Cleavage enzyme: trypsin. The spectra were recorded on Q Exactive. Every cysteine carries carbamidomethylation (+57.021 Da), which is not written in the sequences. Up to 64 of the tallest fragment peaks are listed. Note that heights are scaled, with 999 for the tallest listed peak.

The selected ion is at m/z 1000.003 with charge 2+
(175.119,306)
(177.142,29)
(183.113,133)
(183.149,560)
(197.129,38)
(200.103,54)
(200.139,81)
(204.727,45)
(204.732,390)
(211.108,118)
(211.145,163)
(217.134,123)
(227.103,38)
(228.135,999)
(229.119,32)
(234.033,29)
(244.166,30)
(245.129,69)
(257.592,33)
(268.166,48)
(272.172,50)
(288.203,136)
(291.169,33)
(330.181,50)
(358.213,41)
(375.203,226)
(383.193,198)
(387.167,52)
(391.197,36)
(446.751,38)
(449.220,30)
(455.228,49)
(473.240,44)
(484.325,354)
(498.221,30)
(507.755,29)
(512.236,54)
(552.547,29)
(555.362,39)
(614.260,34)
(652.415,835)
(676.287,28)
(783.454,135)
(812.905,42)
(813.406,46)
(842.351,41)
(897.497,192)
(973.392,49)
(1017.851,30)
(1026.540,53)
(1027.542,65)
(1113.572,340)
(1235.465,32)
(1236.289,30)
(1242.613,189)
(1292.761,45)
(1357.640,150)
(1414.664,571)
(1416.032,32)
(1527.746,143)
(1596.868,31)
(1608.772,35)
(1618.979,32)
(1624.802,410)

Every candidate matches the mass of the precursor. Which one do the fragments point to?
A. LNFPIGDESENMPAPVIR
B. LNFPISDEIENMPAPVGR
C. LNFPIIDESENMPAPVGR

Answer: A

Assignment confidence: 0.99
Fragment matches: y1 = 175.119, internal PI-CO = 183.149, internal PV = 197.129, a2 = 200.139, b2-NH3 = 211.108, internal PI = 211.145, internal FP-CO = 217.134, b2 = 228.135, internal FP = 245.129, internal PIG = 268.166, y2 = 288.203, internal FPI = 358.213, b3 = 375.203, internal PIGD = 383.193, b4-NH3 = 455.228, y4 = 484.325, internal PIGDE = 512.236, y5 = 555.362, y6 = 652.415, y7 = 783.454, y15(2+) = 812.905, y15(2+)+i = 813.406, y8 = 897.497, y9 = 1026.540, y9+i = 1027.542, y10 = 1113.572, y11 = 1242.613, y12 = 1357.640, y13 = 1414.664, y14 = 1527.746, y15 = 1624.802